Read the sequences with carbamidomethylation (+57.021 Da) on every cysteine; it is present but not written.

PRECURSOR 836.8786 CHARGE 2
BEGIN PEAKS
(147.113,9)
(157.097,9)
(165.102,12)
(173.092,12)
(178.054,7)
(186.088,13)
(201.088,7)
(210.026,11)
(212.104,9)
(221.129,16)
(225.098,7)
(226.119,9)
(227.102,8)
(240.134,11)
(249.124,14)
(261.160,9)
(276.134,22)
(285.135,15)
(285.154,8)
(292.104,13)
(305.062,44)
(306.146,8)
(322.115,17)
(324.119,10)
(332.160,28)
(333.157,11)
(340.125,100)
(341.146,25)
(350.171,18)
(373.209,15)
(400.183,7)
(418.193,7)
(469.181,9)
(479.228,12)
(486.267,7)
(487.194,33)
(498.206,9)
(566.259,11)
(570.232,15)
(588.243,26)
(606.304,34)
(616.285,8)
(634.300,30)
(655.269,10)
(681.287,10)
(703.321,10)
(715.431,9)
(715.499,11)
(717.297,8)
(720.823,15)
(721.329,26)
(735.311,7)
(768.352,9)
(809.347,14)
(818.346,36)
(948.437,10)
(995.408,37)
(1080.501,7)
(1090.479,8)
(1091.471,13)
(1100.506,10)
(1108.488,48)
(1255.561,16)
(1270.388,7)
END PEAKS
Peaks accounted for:
418.19  y4
212.10  b2 +NP
341.15  b3 +E
566.26  b5 +PQ
681.29  b6 +D
809.35  b7 +Q
995.41  b9 +GE
1108.49  b10 +L
1255.56  b11 +F
400.18  y4-18
324.12  b3-17
1090.48  b10-18
1091.47  b10-17
1080.50  a10
285.15  internal QGV
333.16  internal FQG
655.27  internal PQDQGE
Likeliest peptide: NPEPQDQGELFQGVD (very high, 99%)
Modified residues: none
Calculated monoisotopic mass: 1671.7376 Da
Mass error: +3.0 ppm
Explained intensity: 24%
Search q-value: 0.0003
From protein: Neurosecretory protein VGF (Vgf, Q0VGU4)
Location: 65-79
Specificity: one end was not made by the enzyme
Stretches of unproven order: N1-P2, P4-Q5, G8-E9, Q12-D15

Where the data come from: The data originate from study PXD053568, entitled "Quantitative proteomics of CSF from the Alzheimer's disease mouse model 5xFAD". organism=Mus musculus. The sample: material: cerebrospinal fluid. The peptides come from proteins digested with trypsin. Spectra were acquired by HCD fragmentation; the instrument was Q Exactive HF.